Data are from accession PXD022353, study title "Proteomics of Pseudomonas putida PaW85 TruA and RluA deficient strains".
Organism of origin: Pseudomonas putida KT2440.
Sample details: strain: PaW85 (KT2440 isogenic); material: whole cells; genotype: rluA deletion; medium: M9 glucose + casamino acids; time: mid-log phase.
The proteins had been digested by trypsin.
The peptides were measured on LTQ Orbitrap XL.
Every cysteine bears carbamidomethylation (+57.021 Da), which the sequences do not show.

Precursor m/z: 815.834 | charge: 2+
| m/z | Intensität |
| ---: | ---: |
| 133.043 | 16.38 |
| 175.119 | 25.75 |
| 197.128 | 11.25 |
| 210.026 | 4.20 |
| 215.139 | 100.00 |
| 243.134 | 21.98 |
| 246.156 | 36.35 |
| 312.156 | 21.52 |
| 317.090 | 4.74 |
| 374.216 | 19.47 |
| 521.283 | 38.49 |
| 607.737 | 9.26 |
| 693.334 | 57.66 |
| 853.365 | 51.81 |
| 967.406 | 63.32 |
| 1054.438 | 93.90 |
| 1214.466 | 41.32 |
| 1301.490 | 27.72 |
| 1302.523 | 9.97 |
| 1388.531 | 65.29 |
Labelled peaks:
175.119: y1+ +R
246.156: y2+ +A
374.216: y3+ +Q
521.283: y4+ +F
693.334: y6+ +GD
853.365: y7+ +C
967.406: y8+ +N
1054.438: y9+ +S
1214.466: y10+ +C
607.737: y10++
1301.490: y11+ +S
1388.531: y12+ +S
243.134: b2+ +EI
312.156: b3-H2O+
215.139: a2+
133.043: Imm-C(cam)
Proposed peptide: EISSCSNCGDFQAR, almost certain
Formula: C63H99N21O26S2
Explained intensity: 96%
Backbone bonds with an ion: 11 of 13
Organism: Pseudomonas putida
Neutral mass: 1629.653 Da
Residues whose order the peaks leave open: E1-I2, G9-D10